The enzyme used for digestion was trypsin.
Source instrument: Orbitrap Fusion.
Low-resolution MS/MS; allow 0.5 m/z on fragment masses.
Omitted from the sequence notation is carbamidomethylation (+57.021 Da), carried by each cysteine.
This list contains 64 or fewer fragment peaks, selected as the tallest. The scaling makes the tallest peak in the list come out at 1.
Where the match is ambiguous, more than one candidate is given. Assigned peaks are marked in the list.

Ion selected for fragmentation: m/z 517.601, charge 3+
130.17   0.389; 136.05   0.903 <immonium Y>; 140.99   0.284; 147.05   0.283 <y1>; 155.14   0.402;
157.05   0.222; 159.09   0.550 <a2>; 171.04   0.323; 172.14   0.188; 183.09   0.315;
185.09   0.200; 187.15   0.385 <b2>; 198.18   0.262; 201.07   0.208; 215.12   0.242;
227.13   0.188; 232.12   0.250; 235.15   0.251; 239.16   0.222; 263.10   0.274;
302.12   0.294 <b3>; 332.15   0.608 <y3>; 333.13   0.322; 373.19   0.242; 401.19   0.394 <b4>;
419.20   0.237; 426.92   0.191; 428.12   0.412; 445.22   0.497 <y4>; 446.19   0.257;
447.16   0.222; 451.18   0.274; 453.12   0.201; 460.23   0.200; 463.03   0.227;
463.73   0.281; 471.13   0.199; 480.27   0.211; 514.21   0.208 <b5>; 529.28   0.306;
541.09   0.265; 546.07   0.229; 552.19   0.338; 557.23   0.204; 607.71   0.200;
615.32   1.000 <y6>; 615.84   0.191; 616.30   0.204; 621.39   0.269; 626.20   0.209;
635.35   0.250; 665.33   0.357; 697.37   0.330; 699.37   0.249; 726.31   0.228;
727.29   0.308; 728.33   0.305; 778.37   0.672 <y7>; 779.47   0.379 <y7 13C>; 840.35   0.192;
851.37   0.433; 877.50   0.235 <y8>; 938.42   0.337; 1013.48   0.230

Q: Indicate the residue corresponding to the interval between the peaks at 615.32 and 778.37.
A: Subtraction gives 163.05, which matches the residue mass of tyrosine (Y) (163.06).

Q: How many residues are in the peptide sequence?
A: A total of 14 residues.

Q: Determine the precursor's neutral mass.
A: Result 1549.781 Da; calc: (m/z − 1.00728) × 3.

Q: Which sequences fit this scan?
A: GEDVICVYVAIGQK
Confidence in the match: 99%
Runners-up: none in contention